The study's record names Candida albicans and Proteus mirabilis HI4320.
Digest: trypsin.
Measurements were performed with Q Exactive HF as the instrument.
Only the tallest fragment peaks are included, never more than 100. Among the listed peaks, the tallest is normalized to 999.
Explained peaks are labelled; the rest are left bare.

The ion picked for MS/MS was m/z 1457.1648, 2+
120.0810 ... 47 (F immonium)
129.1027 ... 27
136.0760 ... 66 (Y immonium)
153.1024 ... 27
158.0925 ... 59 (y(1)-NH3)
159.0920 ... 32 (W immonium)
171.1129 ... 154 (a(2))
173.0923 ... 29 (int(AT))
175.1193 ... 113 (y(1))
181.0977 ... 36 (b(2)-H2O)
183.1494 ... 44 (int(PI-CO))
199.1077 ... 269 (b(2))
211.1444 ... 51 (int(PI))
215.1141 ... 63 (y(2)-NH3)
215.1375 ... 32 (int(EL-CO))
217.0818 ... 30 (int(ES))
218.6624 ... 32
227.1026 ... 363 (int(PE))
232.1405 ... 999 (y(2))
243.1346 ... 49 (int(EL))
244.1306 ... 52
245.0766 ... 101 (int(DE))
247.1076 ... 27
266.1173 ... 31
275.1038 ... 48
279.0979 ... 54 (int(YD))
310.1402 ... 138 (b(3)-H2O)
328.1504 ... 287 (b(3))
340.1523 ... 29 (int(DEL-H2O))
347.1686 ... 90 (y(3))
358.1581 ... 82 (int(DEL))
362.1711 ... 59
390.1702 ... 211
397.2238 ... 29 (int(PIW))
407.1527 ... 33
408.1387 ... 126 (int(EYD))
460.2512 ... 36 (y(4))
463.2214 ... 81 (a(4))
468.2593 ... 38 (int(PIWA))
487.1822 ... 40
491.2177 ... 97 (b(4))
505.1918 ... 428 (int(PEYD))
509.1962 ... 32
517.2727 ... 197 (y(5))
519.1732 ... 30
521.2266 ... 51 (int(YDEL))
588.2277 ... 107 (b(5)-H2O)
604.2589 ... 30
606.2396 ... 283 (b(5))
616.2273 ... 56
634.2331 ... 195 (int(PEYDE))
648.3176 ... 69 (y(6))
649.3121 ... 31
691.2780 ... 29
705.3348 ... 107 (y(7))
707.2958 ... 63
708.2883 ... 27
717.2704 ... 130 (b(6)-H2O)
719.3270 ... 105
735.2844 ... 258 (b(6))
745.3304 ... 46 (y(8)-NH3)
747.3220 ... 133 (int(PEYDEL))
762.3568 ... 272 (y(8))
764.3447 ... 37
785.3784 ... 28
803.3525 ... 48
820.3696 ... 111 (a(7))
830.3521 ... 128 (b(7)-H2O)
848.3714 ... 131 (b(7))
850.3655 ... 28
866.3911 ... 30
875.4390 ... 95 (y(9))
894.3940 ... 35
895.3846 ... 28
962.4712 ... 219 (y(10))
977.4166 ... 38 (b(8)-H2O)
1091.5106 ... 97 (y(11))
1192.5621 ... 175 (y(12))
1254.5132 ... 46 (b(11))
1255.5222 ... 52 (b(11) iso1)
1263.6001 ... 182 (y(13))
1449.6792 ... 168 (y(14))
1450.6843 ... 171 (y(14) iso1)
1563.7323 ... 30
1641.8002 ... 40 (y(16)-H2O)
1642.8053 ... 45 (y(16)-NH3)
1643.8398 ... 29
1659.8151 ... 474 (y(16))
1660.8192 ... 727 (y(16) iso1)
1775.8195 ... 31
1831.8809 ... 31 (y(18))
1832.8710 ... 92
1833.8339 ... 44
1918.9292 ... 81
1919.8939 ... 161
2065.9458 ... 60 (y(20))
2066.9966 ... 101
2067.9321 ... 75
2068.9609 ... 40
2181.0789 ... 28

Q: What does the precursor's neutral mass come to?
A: Neutral mass = 2 × (m/z − 1.00728) = 2912.315 Da.

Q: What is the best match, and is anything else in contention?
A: TPEYDELFSGDPIWATESLGGMGLDGR (confident)